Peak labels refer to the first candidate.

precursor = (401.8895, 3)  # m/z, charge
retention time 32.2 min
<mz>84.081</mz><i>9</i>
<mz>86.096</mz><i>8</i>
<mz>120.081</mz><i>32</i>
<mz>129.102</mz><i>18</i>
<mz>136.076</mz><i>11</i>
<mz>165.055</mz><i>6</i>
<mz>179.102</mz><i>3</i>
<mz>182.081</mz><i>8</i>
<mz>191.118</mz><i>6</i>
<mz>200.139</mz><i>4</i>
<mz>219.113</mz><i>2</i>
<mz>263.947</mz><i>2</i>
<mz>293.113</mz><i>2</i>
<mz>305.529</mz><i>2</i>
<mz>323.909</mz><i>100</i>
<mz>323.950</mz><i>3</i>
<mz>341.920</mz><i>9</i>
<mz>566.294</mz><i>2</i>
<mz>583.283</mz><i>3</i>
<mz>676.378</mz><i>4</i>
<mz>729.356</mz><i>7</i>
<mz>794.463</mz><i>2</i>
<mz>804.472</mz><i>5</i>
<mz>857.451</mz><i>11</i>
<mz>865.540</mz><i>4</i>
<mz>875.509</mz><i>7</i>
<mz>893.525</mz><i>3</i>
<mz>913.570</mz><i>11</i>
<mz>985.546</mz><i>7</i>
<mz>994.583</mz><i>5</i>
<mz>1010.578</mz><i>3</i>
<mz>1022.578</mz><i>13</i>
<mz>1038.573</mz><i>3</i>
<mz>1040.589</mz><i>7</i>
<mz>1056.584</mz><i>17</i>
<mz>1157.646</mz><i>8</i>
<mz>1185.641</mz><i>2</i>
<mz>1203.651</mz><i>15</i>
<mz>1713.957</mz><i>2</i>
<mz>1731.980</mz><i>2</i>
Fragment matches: 182.08 is y1 +Y; 566.29 is y4 +RVE; 729.36 is y5 +Y; 857.45 is y6 +K; 985.55 is y7 +K; 1056.58 is y8 +A; 219.11 is b2 +FA; 794.46 is b6; 1022.58 is b8 +VE; 293.11 is y2-H2O; 1038.57 is y8-H2O; 191.12 is a2; 994.58 is a8; 1203.65 is p; 84.08 is Imm-K-NH3; 120.08 is Imm-F; 136.08 is Imm-Y
Interpretation: FAKKYRVEY (secure, 99%)
Chemical formula: C58H86N14O14
Calculated monoisotopic mass: 1202.6448 Da
Error: +1.6 ppm
Intensity explained: 41%
Bonds covered: 7 of 8
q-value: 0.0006
Taxon: Homo sapiens
Precursor neutral mass: 1202.647 Da
Order not fixed by the main ion series: V7-E8

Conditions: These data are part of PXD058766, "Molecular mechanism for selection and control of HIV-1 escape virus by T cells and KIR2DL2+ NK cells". Species in the dataset: Homo sapiens and Human immunodeficiency virus 1. Sample details: strain: CD4.221-C*12:02; material: B lymphoblastoid cells; treatment: HIV-1 NL4-3 PolV472A infection; genotype: virus Pol V472A mutant; time: 3 days post infection; extract: HLA class I peptides (W6/32 immunoprecipitation); fraction: odd fraction pool. The analysis was done without digesting the sample with a protease. Acquisition was done on Q Exactive HF.